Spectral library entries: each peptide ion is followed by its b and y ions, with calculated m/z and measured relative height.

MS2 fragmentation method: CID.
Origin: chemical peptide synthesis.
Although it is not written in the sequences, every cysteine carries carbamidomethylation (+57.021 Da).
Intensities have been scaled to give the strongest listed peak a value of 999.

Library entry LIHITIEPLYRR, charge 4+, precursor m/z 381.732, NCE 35
165.4326 [1] = y3^3
166.1137 [6] = y2^2
175.1190 [7] = y1
182.6208 [3] = b3^2
227.1754 [13] = b2
235.4783 [25] = y5^3
239.1628 [8] = b4^2
247.6453 [19] = y3^2
278.4925 [1] = y6^3
289.6867 [47] = b5^2
304.1874 [11] = y4^2
316.1871 [14] = y7^3
331.2201 [3] = y2
346.2287 [18] = b6^2
349.8697 [19] = y8^3
352.7137 [416] = y5^2
364.2343 [94] = b3
387.5644 [10] = y9^3
410.7500 [36] = b7^2
417.2350 [183] = y6^2
433.2507 [290] = y10^3
450.6028 [11] = b11^3
459.2764 [10] = b8^2
470.9454 [999] = y11^3
473.7771 [223] = y7^2
477.3184 [16] = b4
494.2834 [5] = y3
515.8184 [25] = b9^2
524.3009 [139] = y8^2
578.3661 [54] = b5
580.8430 [99] = y9^2
597.3501 [1] = b10^2
607.3674 [2] = y4
649.3724 [3] = y10^2
675.4006 [2] = b11^2
691.4501 [17] = b6
704.4202 [1] = y5
820.4927 [3] = b7
833.4628 [1] = y6
917.5455 [1] = b8

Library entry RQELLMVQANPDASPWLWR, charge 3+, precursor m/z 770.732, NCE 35
264.1505 [2] = b4^2
285.1670 [8] = b2
361.1983 [166] = y2
379.2108 [137] = y5^2
386.2127 [37] = b6^2
414.2096 [27] = b3
422.7269 [28] = y6^2
435.7469 [239] = b7^2
458.2454 [10] = y7^2
474.2823 [84] = y3
499.7762 [149] = b8^2
515.7589 [21] = y8^2
527.2936 [135] = b4
535.2948 [327] = b9^2
564.2853 [678] = y9^2
592.3162 [618] = b10^2
621.3067 [231] = y10^2
640.3777 [293] = b5
640.8427 [293] = b11^2
656.8253 [76] = y11^2
660.3616 [63] = y4
698.3561 [84] = b12^2
720.8546 [117] = y12^2
733.8746 [206] = b13^2
757.4144 [700] = y5
771.4182 [15] = b6
777.3907 [14] = b14^2
844.4464 [288] = y6
870.4866 [363] = b7
892.4510 [45] = y15^2
915.4835 [155] = y7
918.9567 [122] = b16^2
948.9931 [29] = y16^2
998.5452 [164] = b8
1013.5144 [23] = y17^2
1030.5105 [102] = y8
1069.5823 [309] = b9
1077.5437 [10] = y18^2
1127.5632 [999] = y9
1183.6252 [438] = b10
1241.6062 [155] = y10
1280.6780 [10] = b11
1312.6433 [59] = y11
1395.7050 [12] = b12
1440.7019 [29] = y12
1466.7421 [3] = b13
1553.7740 [21] = b14

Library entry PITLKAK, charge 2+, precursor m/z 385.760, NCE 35
147.1128 [17] = y1
211.1441 [252] = b2
218.1499 [20] = y2
230.1681 [1] = y4^2
277.1891 [1] = b5^2
280.6920 [4] = y5^2
312.1918 [50] = b3
337.2340 [11] = y6^2
346.2449 [25] = y3
425.2758 [15] = b4
459.3289 [66] = y4
553.3708 [21] = b5
560.3766 [999] = y5
624.4079 [36] = b6
673.4607 [100] = y6

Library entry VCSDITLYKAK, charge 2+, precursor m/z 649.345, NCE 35
218.1499 [42] = y2
260.1064 [191] = b2
346.2449 [77] = y3
347.1384 [38] = b3
362.2236 [1] = y6^2
418.7657 [11] = y7^2
462.1653 [140] = b4
476.2791 [61] = y8^2
509.3082 [199] = y4
519.7951 [52] = y9^2
575.2494 [64] = b5
576.2919 [29] = b10^2
599.8105 [465] = y10^2
622.3923 [156] = y5
676.2971 [23] = b6
723.4399 [440] = y6
789.3811 [41] = b7
836.5240 [281] = y7
951.5510 [182] = y8
952.4445 [139] = b8
1038.5830 [999] = y9
1080.5394 [19] = b9
1151.5765 [91] = b10
1198.6136 [36] = y10